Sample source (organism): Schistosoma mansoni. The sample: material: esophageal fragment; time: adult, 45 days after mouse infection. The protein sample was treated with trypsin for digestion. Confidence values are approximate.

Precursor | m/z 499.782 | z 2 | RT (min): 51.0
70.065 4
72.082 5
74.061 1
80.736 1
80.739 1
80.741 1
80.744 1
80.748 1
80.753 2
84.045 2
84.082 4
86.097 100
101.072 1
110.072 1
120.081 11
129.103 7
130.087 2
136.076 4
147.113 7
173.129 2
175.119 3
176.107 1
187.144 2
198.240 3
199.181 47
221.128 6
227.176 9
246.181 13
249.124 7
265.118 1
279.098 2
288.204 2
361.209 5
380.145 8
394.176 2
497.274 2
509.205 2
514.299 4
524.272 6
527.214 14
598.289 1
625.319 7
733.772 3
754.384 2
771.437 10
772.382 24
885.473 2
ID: LIFTYDVK 0.99
PTMs: none | Chemical formula: C49H75N9O13 | Matched intensity: 85% | Bonds covered: 7 of 7 | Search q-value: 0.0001
Explained peaks:
- y1, 147.113
- y2, 246.181
- y3, 361.209
- y4, 524.272
- y5, 625.319
- y6, 772.382
- y7, 885.473
- b2, 227.176
- y1-H2O, 129.103
- y1-NH3, 130.087
- y6-H2O, 754.384
- a2, 199.181
- int FT-CO, 221.128
- int FT, 249.124
- int TY, 265.118
- int YD, 279.098
- int TYD, 380.145
- int FTYD, 527.214
- imm(V), 72.082
- imm(T), 74.061
- imm(K-NH3), 84.082
- imm(L/I), 86.097
- imm(F), 120.081
- imm(Y), 136.076